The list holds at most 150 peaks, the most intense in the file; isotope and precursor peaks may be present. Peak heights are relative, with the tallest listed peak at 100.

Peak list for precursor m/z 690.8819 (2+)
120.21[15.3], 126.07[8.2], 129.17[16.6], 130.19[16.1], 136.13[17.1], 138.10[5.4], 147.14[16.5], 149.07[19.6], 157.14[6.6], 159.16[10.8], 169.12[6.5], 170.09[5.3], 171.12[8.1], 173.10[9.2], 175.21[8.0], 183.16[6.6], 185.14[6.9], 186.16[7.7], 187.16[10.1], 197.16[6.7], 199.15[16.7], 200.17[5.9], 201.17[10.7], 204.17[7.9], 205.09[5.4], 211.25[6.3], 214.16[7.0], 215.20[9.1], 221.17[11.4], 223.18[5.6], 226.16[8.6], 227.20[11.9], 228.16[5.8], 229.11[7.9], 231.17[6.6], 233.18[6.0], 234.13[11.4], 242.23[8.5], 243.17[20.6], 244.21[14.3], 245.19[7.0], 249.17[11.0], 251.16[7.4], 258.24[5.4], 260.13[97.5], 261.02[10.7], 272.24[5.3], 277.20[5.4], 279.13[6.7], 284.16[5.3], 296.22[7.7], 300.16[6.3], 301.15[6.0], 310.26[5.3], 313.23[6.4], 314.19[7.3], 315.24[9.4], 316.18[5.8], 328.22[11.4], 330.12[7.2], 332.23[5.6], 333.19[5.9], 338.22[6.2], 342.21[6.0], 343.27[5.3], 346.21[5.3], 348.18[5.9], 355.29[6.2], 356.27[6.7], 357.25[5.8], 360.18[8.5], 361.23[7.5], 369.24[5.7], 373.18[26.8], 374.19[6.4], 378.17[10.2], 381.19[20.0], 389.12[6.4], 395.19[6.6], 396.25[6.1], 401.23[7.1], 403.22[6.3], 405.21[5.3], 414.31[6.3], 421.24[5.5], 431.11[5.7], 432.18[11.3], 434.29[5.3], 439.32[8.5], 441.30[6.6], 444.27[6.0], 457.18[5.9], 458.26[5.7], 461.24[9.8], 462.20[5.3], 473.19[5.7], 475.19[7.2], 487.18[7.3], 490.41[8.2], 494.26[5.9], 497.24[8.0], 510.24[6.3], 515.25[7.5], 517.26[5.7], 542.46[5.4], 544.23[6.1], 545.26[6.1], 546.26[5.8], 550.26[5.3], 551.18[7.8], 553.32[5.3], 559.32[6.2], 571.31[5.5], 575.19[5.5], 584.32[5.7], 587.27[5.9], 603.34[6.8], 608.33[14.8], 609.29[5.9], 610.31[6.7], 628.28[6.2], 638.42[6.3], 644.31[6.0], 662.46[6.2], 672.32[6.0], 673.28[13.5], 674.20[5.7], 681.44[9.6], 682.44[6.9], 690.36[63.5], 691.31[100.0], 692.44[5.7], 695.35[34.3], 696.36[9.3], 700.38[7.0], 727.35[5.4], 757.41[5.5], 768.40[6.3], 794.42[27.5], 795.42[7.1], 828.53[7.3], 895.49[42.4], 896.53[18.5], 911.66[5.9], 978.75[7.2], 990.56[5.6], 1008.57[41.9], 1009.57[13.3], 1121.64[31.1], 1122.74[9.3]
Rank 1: MQILTVSGGLFSK
Probability: 0.99
Theoretical neutral mass: 1379.7483 Da | Precursor mass error: +0.7 ppm | Bonds covered: 10 of 12 | Taxon: Mus musculus | Neutral mass: 1379.749 Da
Labelled peaks: b2 at 260.13, y9 at 895.49, y10 at 1008.57, y7 at 695.35, y11 at 1121.64, y8 at 794.42, b3 at 373.18, b2-NH3 at 243.17, y3 at 381.19, y9 isotope at 896.53, y1-H2O at 129.17, y1 at 147.14, imm F at 120.21, y6 at 608.33, y10 isotope at 1009.57, y2 at 234.13, y7 isotope at 696.36, y11 isotope at 1122.74, y8 isotope at 795.42, b3 isotope at 374.19, a5 at 559.32, y6 isotope at 609.29, b5 at 587.27, y4 at 494.26, y10-H2O at 990.56

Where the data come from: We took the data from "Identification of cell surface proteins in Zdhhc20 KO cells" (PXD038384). The sample comes from Mus musculus. Cell surface proteins biotinylated with Sulfo-NHS-SS-biotin and enriched, then digested; about 1 µg loaded on Evotips and separated on an Evosep One (15 cm column, 44 min) coupled to an Orbitrap Fusion Lumos, positive mode, with ion trap CID MS2. Sample details: material: pancreatic cancer cells; genotype: wild type (parental); extract: cell surface biotinylation enrichment. Protease used: trypsin. For these measurements the instrument was Orbitrap Fusion Lumos and fragmentation was done by HCD. MS2 resolution: low (0.5 m/z tolerance).